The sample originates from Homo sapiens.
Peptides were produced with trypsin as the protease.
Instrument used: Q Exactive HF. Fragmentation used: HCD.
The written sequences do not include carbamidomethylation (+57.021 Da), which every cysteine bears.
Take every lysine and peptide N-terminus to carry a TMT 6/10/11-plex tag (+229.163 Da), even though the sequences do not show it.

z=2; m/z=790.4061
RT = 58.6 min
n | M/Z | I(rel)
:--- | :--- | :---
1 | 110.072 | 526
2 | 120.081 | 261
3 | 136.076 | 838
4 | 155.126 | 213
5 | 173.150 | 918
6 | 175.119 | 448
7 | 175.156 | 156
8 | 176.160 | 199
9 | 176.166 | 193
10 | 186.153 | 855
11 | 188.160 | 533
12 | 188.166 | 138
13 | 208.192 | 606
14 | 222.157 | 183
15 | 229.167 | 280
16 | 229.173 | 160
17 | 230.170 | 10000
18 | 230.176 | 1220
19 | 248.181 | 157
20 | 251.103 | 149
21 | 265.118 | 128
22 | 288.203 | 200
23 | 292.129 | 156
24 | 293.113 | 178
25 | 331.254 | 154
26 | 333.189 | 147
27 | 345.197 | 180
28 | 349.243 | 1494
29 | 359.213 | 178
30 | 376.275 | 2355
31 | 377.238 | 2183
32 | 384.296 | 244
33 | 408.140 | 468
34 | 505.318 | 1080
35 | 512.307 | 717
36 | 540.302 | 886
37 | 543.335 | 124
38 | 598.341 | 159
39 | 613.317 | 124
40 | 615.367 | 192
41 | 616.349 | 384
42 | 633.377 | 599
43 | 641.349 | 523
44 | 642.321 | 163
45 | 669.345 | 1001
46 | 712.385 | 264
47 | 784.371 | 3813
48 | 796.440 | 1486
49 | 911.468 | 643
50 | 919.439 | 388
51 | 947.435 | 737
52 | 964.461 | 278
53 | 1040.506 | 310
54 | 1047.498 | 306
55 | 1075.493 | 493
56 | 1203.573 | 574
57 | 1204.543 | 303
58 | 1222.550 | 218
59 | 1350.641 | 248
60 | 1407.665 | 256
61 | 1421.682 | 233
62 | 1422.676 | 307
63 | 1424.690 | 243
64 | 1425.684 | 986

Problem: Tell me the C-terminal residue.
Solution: Lysine, symbol K.

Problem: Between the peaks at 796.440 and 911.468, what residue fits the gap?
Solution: The spacing of 115.028 matches aspartate (D), whose residue mass is 115.027.

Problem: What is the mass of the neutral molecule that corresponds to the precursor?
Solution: The neutral mass is 1578.798 Da, from (m/z − 1.00728) × 2.

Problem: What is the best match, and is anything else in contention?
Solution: FYEDYQEK [99%]

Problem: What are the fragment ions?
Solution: immonium F = 120.081 | immonium Y = 136.076 | tag ion = 230.170 | internal YE-CO = 265.118 | internal YQ = 292.129 | internal YE = 293.113 | a1 = 349.243 | y1 = 376.275 | b1 = 377.238 | internal YED = 408.140 | y2 = 505.318 | a2 = 512.307 | b2 = 540.302 | y3-H2O = 615.367 | y3-NH3 = 616.349 | y3 = 633.377 | a3 = 641.349 | b3 = 669.345 | b4 = 784.371 | y4 = 796.440 | y5 = 911.468 | a5 = 919.439 | b5 = 947.435 | y6 = 1040.506 | a6 = 1047.498 | b6 = 1075.493 | y7 = 1203.573 | b7 = 1204.543

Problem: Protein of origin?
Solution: ATPase family gene 2 protein homolog A (AFG2A, Q8NB90), residues 880 to 887.

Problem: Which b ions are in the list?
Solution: b1, b2, b3, b4, b5, b6 and b7.

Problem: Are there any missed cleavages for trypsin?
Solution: Zero.